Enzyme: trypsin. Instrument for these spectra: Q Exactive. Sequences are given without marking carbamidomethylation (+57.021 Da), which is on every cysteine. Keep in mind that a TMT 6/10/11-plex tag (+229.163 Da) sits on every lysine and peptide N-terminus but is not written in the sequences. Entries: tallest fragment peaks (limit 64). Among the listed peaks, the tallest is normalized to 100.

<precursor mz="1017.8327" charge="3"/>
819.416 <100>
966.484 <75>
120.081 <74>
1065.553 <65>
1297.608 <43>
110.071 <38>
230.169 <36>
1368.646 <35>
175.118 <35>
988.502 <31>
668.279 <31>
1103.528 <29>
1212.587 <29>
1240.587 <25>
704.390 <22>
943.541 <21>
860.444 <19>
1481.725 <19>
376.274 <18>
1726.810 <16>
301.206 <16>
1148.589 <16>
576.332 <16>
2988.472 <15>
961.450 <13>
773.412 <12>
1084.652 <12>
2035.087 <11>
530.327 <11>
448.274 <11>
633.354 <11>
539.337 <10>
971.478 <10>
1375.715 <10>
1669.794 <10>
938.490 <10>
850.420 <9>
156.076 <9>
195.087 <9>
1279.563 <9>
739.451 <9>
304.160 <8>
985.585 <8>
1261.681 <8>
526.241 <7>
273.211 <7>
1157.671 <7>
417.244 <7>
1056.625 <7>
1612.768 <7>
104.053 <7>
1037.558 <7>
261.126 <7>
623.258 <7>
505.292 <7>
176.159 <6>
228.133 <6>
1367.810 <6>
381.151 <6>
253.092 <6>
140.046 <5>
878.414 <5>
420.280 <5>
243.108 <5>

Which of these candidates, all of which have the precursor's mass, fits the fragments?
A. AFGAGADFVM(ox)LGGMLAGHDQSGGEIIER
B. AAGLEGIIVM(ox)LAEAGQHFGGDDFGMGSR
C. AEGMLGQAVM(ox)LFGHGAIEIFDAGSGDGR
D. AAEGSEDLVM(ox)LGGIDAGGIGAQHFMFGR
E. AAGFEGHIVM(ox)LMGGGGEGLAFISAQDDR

A (AFGAGADFVM(ox)LGGMLAGHDQSGGEIIER). b and y ions with a match: 25 for A, 2 for B, 2 for C, 2 for D and 3 for E.

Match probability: 0.99
Marked peaks:
819.42 b7
966.48 b8
120.08 immonium F
1065.55 b9
1297.61 y12
110.07 immonium H
230.17 intact tag
1368.65 y13
175.12 y1
988.50 y9
1103.53 y10
1212.59 b10
1240.59 y11
704.39 b6
860.44 y8
1481.73 y14
1726.81 y17
301.21 b1
1148.59 b10-CH4SO
576.33 b4
773.41 y7
530.33 y4
448.27 b2
633.35 b5
971.48 y9-NH3
1375.72 b13-CH4SO
1669.79 y16
938.49 a8
195.09 int GH
304.16 y2
1261.68 b11-CH4SO
273.21 a1
417.24 y3
1612.77 y15
104.05 immonium M
1037.56 a9
261.13 int M(ox)L
505.29 b3
228.13 int LGG
381.15 int HDQ
253.09 int HD
420.28 a2